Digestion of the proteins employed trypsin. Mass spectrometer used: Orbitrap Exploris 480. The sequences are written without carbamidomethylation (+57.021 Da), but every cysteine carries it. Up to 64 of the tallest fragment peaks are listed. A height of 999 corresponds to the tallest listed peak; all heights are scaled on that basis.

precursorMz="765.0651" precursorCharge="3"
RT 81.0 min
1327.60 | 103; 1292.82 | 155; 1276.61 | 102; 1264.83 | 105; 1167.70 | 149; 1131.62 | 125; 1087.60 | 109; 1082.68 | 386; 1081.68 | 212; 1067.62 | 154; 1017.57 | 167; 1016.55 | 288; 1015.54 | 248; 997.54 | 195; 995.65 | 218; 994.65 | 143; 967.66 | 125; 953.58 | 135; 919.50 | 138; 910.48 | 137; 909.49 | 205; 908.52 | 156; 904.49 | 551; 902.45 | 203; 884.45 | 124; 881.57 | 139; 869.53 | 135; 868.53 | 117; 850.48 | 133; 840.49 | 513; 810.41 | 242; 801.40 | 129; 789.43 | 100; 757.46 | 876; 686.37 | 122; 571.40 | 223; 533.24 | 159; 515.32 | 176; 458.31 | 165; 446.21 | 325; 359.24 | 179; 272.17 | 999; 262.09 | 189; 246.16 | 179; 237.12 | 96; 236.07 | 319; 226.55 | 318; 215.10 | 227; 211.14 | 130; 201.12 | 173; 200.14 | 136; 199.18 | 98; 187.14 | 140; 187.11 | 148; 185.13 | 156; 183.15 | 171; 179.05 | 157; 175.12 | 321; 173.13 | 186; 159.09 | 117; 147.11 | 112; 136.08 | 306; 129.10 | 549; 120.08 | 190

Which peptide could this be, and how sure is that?
VDTEKLDTLM[+15.9949]NLM[+15.9949]GELVIAR (high)

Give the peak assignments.
175.12 (y1); 187.11 (a2); 215.10 (b2); 246.16 (y2); 359.24 (y3); 458.31 (y4); 571.40 (y5); 686.37 (b6); 757.46 (y7); 801.40 (b7); 840.49 (y8-CH4SO); 884.45 (b8-H2O); 902.45 (b8); 904.49 (y8); 953.58 (y9-CH4SO); 1015.54 (b9); 1016.55 (b9 13C); 1017.57 (y9); 1067.62 (y10-CH4SO); 1131.62 (y10); 1276.61 (b11)

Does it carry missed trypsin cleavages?
The peptide has 1, after K5.

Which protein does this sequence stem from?
Chemotaxis protein CheA (Ferpe_0477, H9UAS3), residues 305 to 324.

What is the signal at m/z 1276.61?
The peak at m/z 1276.61 comes from b11, that is, the first 11 residues (VDTEKLDTLMN), charge 1+.

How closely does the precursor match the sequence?
Against the calculated m/z of 765.0641, the error is +1.3 ppm.